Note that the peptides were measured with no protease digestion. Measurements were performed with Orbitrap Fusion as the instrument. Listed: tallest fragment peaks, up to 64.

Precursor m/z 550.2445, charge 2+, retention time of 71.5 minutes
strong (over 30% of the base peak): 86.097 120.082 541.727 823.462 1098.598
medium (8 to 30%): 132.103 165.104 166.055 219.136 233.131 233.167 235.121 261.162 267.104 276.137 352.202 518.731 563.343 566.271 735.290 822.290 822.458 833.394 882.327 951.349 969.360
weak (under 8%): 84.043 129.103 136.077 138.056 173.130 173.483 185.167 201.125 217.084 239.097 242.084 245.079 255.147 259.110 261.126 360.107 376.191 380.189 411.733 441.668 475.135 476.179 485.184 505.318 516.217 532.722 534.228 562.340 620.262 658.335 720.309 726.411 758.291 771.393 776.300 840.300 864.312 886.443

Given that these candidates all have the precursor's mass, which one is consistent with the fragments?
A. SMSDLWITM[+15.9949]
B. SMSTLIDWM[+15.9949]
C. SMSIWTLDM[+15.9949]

Choose A, SMSDLWITM[+15.9949].

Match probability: 99%
Identified fragments:
86.097: Imm-L/I
267.104: y(2)
166.055: y(1)
833.394: b(7)
566.271: y(4)
720.309: b(6)
380.189: y(3)
534.228: b(5)
516.217: b(5)-H2O
Probably co-isolated: FLDEDDM[+15.9949]SL [z=2] - y(1) 132.103, y(2) 219.136, b(2) 261.162, b(3) 376.191, b(5) 620.262, b(6) 735.290, y(7) 840.300, b(7) 882.327, b(8) 969.360